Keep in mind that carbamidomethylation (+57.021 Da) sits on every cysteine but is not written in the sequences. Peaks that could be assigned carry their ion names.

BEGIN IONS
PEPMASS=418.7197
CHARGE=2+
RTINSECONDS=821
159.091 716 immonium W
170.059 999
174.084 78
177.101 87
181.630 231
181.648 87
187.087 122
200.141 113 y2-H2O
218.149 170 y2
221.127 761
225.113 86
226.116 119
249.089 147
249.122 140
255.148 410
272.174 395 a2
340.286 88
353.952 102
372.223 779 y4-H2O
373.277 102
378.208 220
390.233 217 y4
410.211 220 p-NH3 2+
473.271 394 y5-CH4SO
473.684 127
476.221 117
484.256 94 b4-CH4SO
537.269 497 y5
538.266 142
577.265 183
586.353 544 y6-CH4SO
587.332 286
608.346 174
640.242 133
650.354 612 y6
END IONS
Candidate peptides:
1) WIM(+15.99)TAAK (99%)
Molecular formula: C38H61N9O10S
Matched intensity: 49%
Backbone bonds with an ion: 4 of 6
Species: Saccharomyces cerevisiae
Neutral mass: 835.425 Da
Order not fixed by the main ion series: T4-A5, A6-K7

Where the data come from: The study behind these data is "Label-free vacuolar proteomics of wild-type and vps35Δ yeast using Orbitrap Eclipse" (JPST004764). The biological source of the sample is Saccharomyces cerevisiae. Vacuole isolation from stationary-phase cells; digestion with the Preomics iST kit; label-free DDA on an Orbitrap Eclipse with FAIMS (-45/-65 V); Proteome Discoverer search against UniProt yeast, 1% FDR. The digesting enzyme was trypsin. MS instrument: Orbitrap Eclipse | fragmentation: HCD.